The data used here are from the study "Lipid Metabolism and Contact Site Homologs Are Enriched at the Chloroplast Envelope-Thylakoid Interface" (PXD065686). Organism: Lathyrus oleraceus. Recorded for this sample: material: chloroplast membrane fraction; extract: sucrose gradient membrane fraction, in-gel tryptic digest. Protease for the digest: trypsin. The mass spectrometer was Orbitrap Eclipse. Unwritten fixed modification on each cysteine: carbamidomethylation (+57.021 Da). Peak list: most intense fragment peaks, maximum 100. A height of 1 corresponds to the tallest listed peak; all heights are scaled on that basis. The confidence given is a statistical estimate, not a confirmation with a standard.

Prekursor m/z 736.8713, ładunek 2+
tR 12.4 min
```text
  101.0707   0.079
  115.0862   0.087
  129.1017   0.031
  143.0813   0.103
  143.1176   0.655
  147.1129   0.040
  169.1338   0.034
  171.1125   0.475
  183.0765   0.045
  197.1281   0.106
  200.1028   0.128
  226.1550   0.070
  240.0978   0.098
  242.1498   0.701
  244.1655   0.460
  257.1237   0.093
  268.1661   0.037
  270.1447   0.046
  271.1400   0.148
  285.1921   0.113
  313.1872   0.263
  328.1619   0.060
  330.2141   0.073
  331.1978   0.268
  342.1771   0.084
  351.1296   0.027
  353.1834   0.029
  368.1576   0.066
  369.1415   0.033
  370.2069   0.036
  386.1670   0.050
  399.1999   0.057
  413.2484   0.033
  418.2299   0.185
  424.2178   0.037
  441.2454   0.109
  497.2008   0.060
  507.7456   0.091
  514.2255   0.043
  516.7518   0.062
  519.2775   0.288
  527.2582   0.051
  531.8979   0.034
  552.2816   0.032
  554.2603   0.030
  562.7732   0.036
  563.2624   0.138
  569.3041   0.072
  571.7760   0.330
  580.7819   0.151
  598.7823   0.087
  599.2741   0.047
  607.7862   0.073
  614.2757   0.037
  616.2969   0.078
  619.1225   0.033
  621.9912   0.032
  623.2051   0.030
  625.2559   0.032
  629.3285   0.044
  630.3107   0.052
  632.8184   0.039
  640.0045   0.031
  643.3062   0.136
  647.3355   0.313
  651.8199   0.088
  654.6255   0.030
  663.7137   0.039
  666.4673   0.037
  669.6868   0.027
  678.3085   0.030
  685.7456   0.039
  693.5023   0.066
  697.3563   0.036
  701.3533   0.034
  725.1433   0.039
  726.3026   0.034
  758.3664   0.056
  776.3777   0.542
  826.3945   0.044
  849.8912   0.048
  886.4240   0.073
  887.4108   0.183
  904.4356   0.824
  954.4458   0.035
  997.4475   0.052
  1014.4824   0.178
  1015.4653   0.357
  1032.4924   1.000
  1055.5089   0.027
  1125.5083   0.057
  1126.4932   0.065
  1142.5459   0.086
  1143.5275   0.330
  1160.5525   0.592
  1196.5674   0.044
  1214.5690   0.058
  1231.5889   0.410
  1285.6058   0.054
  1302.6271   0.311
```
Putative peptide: AVAAQQQEQTSSPK
Confidence: 99%
Modified residues: none
Chemical formula: C60H101N19O24
Monoisotopic mass: 1471.7267 Da
Mass error: +0.9 ppm
Backbone bonds with an ion: 13 of 13
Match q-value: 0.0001
Order taken from the database: none
What each peak is: y9 (1032.4924); y8 (904.4356); b3 (242.1498); a2 (143.1176); y10 (1160.5525); y7 (776.3777); b2 (171.1125); y2 (244.1655); y11 (1231.5889); y9-NH3 (1015.4653); y10-NH3 (1143.5275); y10-H2O++ (571.7760); y6 (647.3355); y12 (1302.6271); y5 (519.2775); y3 (331.1978); b4 (313.1872); y4 (418.2299); y8-NH3 (887.4108); y9-H2O (1014.4824); y10++ (580.7819); internal-AAQ (271.1400); y12-NH3++ (643.3062); internal-AQ (200.1028); a4 (285.1921); b5 (441.2454); internal-AA (143.0813); internal-QQ (257.1237); y9-H2O++ (507.7456); y12++ (651.8199); internal-AA-CO (115.0862); b11 (1142.5459); Imm-Q (101.0707); y11++ (616.2969); y8-H2O (886.4240); y11-NH3++ (607.7862); b6 (569.3041); y2-H2O (226.1550); internal-QQE-H2O (368.1576); y9++ (516.7518); internal-AQQ (328.1619); y11-NH3 (1214.5690); internal-AAQQ (399.1999); b11-NH3 (1125.5083); y7-H2O (758.3664); y12-NH3 (1285.6058); y6-NH3 (630.3107); internal-QQE (386.1670); y6-H2O (629.3285); internal-QQQE (514.2255); y1 (147.1129); b5-NH3 (424.2178); b7 (697.3563); internal-VAAQ (370.2069); y13++ (701.3533); a5 (413.2484); b6-NH3 (552.2816); y1-H2O (129.1017); b10 (1055.5089)